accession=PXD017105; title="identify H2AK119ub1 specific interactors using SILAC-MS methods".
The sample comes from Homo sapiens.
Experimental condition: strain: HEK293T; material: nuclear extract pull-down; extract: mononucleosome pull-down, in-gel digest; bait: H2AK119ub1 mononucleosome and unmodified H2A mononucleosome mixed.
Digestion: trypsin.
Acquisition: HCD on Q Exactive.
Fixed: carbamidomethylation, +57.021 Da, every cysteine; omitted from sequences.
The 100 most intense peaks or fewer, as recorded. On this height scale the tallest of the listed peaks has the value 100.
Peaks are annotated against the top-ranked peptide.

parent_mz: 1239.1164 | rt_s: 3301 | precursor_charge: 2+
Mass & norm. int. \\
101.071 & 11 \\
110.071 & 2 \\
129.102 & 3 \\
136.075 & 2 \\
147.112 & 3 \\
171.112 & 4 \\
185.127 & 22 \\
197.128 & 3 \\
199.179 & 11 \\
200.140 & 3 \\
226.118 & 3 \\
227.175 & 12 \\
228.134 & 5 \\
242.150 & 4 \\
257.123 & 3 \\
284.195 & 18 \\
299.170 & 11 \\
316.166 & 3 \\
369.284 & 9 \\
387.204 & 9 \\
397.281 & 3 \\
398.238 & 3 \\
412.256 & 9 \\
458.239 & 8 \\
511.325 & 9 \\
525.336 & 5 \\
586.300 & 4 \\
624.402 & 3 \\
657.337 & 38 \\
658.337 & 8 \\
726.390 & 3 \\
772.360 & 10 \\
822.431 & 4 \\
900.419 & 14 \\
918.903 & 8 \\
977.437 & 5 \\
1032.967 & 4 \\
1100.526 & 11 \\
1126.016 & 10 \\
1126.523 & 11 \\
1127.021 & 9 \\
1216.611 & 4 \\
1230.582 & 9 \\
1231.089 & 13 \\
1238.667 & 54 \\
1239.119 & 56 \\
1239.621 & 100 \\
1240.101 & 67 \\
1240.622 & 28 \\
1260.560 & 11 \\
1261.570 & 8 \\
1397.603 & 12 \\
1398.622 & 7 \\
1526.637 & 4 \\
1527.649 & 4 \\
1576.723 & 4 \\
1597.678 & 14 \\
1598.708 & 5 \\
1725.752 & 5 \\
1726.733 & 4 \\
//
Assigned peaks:
101.071: Q immonium
110.071: H immonium
171.112: int LG
185.127: y_1
199.179: a_2
200.140: int QV-CO
227.175: b_2
228.134: int QV
242.150: int LQ
257.123: int QQ
284.195: b_3
299.170: int GLQ
316.166: y_2
369.284: a_4
387.204: y_3
397.281: b_4
398.238: int GLQV
412.256: int LGLQ
458.239: y_4
525.336: b_5
586.300: y_5
624.402: b_6
657.337: y_6
658.337: y_6 M+1
772.360: y_7
900.419: y_8
918.903: y_16-NH3++
1100.526: y_10
1126.016: y_20++
1126.523: y_20++ M+1
1127.021: y_20++ M+2
1230.582: precursor-NH3++
1231.089: precursor-NH3++ M+1
1260.560: y_11
1261.570: y_11 M+1
1397.603: y_12
1526.637: y_13
1527.649: y_13 M+1
1597.678: y_14
1725.752: y_15
Suggested sequence: ILGLQVQQAEHCSIQDAQAAMR[+10.0083]
Match confidence: 0.99
Other possibilities: none found
Modified residues: a heavy SILAC label on R22 | Monoisotopic mass: 2476.2190 Da | Precursor error: -0.3 ppm | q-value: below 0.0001 | Protein: RNA exonuclease 4 (REXO4, Q9GZR2) | Residues the ladder does not order: S13-I14